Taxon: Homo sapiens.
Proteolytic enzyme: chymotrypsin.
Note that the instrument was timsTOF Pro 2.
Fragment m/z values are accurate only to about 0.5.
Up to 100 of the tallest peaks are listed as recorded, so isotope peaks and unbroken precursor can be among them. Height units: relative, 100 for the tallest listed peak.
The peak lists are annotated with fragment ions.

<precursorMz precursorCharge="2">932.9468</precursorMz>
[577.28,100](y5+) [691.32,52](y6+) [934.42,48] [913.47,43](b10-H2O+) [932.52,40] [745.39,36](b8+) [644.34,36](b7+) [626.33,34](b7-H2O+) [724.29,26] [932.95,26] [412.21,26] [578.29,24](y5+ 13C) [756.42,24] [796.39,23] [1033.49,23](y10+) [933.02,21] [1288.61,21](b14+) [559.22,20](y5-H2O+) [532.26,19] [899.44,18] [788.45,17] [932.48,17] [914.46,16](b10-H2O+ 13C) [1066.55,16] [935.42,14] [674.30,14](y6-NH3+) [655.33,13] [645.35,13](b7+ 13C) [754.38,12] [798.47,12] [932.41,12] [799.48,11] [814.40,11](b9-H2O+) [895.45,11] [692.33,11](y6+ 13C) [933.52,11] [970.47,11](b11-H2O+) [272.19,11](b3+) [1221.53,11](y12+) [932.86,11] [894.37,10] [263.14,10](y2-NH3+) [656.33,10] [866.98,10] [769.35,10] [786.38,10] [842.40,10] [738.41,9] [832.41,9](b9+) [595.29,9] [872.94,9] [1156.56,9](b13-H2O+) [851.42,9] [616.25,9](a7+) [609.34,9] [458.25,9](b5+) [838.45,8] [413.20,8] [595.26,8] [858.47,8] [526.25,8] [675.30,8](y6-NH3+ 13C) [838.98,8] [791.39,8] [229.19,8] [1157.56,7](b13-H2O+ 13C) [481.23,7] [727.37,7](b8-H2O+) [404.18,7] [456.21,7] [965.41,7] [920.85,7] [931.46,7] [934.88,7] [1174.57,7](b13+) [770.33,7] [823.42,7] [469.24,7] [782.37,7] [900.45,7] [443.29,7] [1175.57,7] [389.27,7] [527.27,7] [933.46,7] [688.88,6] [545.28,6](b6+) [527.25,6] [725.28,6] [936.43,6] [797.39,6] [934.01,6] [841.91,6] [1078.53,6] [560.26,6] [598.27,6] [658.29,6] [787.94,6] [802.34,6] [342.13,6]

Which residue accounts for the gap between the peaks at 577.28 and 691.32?
The gap is 114.04, which matches asparagine (N), residue mass 114.04.

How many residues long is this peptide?
Residues: 19.

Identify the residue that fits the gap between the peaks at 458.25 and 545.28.
Peak-to-peak difference 87.03; matches serine (S), residue mass 87.03.

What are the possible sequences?
1) SLAEGSVTSVGSVNPAENF	0.99

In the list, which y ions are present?
y5, y6, y10 and y12.

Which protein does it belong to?
X-ray repair cross-complementing protein 5 (XRCC5, P13010), residues 580 to 598.